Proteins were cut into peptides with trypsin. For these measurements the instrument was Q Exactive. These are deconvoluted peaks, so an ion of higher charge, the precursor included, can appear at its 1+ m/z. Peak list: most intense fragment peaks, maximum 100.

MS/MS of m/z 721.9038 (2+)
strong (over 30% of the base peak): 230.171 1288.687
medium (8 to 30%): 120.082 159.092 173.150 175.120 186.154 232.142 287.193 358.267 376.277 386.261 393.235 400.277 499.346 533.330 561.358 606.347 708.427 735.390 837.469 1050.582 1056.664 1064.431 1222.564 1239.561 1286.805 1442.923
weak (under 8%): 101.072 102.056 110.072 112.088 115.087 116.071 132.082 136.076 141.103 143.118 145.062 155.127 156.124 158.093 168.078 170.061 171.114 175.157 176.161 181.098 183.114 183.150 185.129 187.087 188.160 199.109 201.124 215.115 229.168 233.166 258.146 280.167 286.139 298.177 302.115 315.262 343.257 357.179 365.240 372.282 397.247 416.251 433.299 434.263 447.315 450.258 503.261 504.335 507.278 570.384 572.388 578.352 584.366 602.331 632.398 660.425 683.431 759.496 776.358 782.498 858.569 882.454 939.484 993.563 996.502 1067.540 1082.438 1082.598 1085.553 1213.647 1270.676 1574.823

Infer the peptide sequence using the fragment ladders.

A neutral mass of 1441.793 Da follows from the precursor at m/z 721.9038 with charge 2+.

y series, reading in from the C-terminus, initial value water plus a proton (19.018):
y1 376.277: +357.259 = K(+229.16)
y2 447.315: +71.038 = A
y3 504.335: +57.020 = G
y4 561.358: +57.023 = G
y5 708.427: +147.069 = F
y6 837.469: +129.042 = E
y 993.563: +156.094 = a gap that fits R, or G + V (order open)
y 1050.582: +57.019 = G
From the last y ion to the intact peptide (MH+): 392.22 = Y with the terminal +229.16

From a start of one proton (1.007), the b ions read from the N-terminal end:
b1 393.235: +392.228 = Y with the terminal +229.16
b2 450.258: +57.023 = G
b3 507.278: +57.020 = G
b4 606.347: +99.069 = V
b5 735.390: +129.043 = E
b6 882.454: +147.064 = F
b7 939.484: +57.030 = G
b8 996.502: +57.018 = G
b9 1067.540: +71.038 = A
Last b ion to MH+ minus water: 357.25 = K(+229.16)

The peptide matched here is (+229.16)-YGGVEFGGAK(+229.16); its mass is calculated as 1441.797 Da.

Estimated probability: 0.99
Marked peaks: y1 at 376.277, y2 at 447.315, y3 at 504.335, y4 at 561.358, y5 at 708.427, y6 at 837.469, y8 at 993.563, y9 at 1050.582, b1 at 393.235, b2 at 450.258, b3 at 507.278, b4 at 606.347, b5 at 735.390, b6 at 882.454, b7 at 939.484, b8 at 996.502, b9 at 1067.540, y1-H2O at 358.267, a1 at 365.240, a4 at 578.352, int(GVE) at 286.139, immonium E at 102.056, immonium F at 120.082, immonium Y at 136.076, cleaved tag at 230.171